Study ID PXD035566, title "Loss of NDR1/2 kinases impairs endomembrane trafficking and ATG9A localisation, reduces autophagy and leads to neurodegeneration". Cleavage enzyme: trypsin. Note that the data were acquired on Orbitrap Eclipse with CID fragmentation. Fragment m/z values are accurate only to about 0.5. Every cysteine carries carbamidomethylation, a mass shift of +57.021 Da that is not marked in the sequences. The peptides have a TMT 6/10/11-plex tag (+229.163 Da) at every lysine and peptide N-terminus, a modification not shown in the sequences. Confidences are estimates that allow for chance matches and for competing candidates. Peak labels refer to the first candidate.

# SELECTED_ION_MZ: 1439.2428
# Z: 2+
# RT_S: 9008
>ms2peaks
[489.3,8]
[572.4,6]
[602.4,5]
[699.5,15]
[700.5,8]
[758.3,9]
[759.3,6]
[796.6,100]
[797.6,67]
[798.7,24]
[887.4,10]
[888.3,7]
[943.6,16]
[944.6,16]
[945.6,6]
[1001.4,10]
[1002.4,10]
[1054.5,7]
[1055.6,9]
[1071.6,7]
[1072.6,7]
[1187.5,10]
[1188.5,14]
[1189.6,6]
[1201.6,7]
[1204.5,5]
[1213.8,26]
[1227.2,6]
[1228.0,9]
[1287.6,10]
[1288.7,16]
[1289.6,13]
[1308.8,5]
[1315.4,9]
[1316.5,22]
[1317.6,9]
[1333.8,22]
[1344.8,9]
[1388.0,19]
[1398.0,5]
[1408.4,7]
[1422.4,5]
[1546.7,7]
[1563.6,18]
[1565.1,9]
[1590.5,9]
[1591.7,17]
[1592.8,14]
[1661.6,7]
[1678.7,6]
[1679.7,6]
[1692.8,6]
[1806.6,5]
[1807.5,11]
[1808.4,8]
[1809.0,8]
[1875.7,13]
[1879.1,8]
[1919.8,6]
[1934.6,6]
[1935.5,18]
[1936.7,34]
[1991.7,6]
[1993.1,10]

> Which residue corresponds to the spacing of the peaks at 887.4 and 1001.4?
Between the peaks lies a gap of 114.0, matching asparagine (N), for which the residue mass is 114.0.

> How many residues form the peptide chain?
Peptide length = 20 residues.

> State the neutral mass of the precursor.
From (m/z − 1.00728) × 2 we get 2876.471 Da.

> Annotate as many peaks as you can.
y2 (489.3) | y3 (602.4) | y4 (699.5) | y5 (796.6) | y6 (943.6) | y7 (1071.6) | b3 (572.4) | b5 (758.3) | b6 (887.4) | b7 (1001.4) | b8 (1187.5) | y7-NH3 (1054.5) | a9 (1287.6) | y4 13C (700.5) | b6 13C (888.3)

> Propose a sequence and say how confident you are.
{"DQVGEENWQQFSEQFPPLLK": "99%"}

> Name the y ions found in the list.
y2, y3, y4, y5, y6 and y7.

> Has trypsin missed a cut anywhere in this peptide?
Count: 0.

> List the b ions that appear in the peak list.
b3, b5, b6, b7 and b8.

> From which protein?
Transportin-2 (Tnpo2, Q99LG2), residues 859 to 878.